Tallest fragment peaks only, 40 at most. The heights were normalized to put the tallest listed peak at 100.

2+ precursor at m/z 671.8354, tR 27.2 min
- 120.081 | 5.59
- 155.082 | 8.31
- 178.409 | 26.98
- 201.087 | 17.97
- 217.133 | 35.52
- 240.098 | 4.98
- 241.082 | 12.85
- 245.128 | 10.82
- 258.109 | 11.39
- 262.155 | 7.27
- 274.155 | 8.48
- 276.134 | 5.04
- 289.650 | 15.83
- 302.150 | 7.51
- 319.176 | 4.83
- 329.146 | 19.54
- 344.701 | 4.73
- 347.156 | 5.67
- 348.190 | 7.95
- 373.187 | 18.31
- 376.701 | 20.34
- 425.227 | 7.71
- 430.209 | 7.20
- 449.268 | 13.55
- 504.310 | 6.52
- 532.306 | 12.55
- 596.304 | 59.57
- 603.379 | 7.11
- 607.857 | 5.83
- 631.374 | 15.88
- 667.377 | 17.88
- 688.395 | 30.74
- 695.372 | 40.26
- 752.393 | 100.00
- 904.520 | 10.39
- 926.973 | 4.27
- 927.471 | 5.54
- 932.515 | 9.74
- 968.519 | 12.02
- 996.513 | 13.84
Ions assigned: {"y3": 347.156, "b2": 449.268, "b3": 596.304, "b4": 695.372, "b5": 752.393, "b7": 996.513, "y2-H2O": 201.087, "y3-H2O": 329.146, "b3-CH4SO": 532.306, "b4-CH4SO": 631.374, "b5-CH4SO": 688.395, "b7-CH4SO": 932.515, "a4": 667.377, "a7": 968.519, "GP internal": 155.082, "PF-CO internal": 217.133, "QE-H2O internal": 240.098, "PF internal": 245.128, "QE internal": 258.109, "FQ internal": 276.134, "GPF internal": 302.150, "PFQ internal": 373.187, "GPFQ internal": 430.209, "imm F": 120.081}
Rank 1: (+304.21)-GSM(+15.99)VGPFQEA
Match probability: 0.99
Also possible: n/a
Mods: a TMTpro tag on the N-terminus and oxidation on M3
Elemental formula: C52[13C]7H92N12[15N]2O19S
Precursor error: +0.2 ppm
Matched intensity: 76%
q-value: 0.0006
Protein's organism: Homo sapiens
Neutral mass: 1341.656 Da
Termini: one end was not made by the enzyme

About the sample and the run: Sample organism: Homo sapiens. The sample: strain: HCT116; material: cell lysate; extract: soluble fraction after 48-58 °C heat gradient; multiplexed treatments: water control, O-acetyl-ADP-ribose, ADP-ribose, nicotinamide, NAD, AMP (1 mM each). Digestion was done with trypsin. Fragmentation: HCD; instrument: Orbitrap Fusion Lumos.